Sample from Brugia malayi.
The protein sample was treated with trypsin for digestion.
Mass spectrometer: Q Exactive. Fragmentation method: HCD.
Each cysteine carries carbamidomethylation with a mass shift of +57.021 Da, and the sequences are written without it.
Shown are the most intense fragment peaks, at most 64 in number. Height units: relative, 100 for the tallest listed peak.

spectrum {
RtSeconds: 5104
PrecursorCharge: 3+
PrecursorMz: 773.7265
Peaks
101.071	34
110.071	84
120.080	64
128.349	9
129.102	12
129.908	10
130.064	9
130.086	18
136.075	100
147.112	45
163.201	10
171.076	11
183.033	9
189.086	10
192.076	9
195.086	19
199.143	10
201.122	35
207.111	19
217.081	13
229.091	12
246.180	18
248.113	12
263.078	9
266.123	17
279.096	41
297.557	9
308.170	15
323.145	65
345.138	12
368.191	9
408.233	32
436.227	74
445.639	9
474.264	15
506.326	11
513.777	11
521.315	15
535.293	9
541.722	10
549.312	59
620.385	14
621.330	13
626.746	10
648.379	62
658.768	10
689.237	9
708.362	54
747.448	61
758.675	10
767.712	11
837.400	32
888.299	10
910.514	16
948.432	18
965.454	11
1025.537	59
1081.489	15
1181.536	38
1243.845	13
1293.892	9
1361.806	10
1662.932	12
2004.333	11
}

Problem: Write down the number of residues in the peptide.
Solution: Length: 21 residues.

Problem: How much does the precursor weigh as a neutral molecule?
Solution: Taking the proton mass 1.00728 off the m/z and then multiplying by 3 gives 2318.158 Da.

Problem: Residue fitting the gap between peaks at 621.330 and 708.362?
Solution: A difference of 87.032 is observed; it matches serine (S), residue mass 87.032.

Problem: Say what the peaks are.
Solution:
mz,ion
147.112,y1 +K
246.180,y2 +V
474.264,y4 +NN
621.330,y5 +F
708.362,y6 +S
837.400,y7 +E
965.454,y8 +Q
1181.536,y10 +TD
266.123,b3 +GAH
323.145,b4 +G
436.227,b5 +I
549.312,b6 +I
648.379,b7 +V
747.448,b8 +V
910.514,b9 +Y
1025.537,b10 +D
129.102,y1-18
130.086,y1-17
948.432,y8-17
248.113,b3-18
101.071,a2
408.233,a5
521.315,a6
620.385,a7
767.712,precursor-18^3
189.086,int(TD-28)
195.086,int(HG)
199.143,int(VV)
217.081,int(TD)
229.091,int(NN)
279.096,int(YD)
308.170,int(HGI)
345.138,int(TDQ)
110.071,imm(H)
120.080,imm(F)
136.075,imm(Y)

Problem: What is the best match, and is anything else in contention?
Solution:
#1 GAHGIIVVYDITDQESFNNVK: confident, 99%

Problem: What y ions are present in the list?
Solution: y1, y2, y4, y5, y6, y7, y8 and y10.

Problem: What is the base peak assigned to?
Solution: The signal at m/z 136.075 is annotated imm(Y): the immonium ion of tyrosine.

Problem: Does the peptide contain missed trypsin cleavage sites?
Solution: No site was missed.

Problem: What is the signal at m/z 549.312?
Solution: The ion b6 accounts for m/z 549.312: the first 6 residues (GAHGII), charge 1+.